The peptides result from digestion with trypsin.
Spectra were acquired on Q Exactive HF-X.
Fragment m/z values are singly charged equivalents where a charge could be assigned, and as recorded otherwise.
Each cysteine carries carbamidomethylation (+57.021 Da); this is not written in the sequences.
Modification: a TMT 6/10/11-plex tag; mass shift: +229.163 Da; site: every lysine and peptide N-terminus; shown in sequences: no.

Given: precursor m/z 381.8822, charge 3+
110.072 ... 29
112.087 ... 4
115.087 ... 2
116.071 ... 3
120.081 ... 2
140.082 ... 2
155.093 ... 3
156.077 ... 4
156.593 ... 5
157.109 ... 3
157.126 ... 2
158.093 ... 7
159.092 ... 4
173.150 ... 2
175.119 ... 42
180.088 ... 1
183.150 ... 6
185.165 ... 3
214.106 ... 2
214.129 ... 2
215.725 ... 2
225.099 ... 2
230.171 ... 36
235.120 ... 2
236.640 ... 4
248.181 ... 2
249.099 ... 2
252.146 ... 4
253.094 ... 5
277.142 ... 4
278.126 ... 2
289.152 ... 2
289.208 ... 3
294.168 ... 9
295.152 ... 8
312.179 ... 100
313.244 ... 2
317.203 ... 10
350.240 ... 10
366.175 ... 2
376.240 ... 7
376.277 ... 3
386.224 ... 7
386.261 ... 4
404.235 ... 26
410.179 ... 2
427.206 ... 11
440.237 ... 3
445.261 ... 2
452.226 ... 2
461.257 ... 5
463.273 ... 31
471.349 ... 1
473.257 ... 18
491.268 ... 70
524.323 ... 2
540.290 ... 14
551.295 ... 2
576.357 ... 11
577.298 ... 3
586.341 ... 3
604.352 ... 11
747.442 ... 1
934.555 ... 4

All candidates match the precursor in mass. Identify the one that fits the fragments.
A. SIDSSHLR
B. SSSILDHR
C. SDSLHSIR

The peptide is SSSILDHR (B).

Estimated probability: 99%
Peak identities:
ion	m/z
imm. H	110.072
imm. R-NH3	112.087
y2++	156.593
y1-H2O	157.109
y1-NH3	158.093
y1	175.119
y3++	214.106
int. DH-CO	225.099
intact tag	230.171
int. DH	253.094
a1	289.208
y2-H2O	294.168
y2-NH3	295.152
y2	312.179
b1	317.203
int. LDH	366.175
a2	376.240
b2-H2O	386.224
b2	404.235
y3-NH3	410.179
y3	427.206
a3	463.273
b3-H2O	473.257
b3	491.268
y4	540.290
a4	576.357
b4-H2O	586.341
b4	604.352